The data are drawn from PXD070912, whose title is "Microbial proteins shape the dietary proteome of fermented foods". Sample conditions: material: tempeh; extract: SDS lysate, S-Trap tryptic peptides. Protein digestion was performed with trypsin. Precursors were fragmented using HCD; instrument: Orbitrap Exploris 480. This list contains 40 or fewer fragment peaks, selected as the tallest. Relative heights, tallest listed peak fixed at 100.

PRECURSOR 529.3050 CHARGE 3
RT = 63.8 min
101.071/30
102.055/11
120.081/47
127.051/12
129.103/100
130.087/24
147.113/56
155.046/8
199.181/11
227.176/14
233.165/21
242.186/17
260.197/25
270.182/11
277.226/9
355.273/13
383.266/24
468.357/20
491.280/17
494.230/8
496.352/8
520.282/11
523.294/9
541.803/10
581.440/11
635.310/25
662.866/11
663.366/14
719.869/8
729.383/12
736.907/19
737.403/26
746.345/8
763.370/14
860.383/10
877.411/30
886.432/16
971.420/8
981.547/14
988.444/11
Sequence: IKLLIQNQDEMIK [confident]
Chemical formula: C70H124N18O21S
Calculated mass: 1584.8909 Da
Precursor error: +1.4 ppm
Order taken from the database: E10-M11
Fragment annotation:
mz,ion
147.113,y1 +K
260.197,y2 +I
520.282,y4 +EM
635.310,y5 +D
763.370,y6 +Q
877.411,y7 +N
736.907,y12++
242.186,b2 +IK
355.273,b3 +L
468.357,b4 +L
581.440,b5 +I
129.103,y1-H2O
130.087,y1-NH3
746.345,y6-NH3
860.383,y7-NH3
988.444,y8-NH3
494.230,y8-H2O++
199.181,internal LL-CO
227.176,internal LL
101.071,immonium Q
102.055,immonium E
737.403,y12++ 13C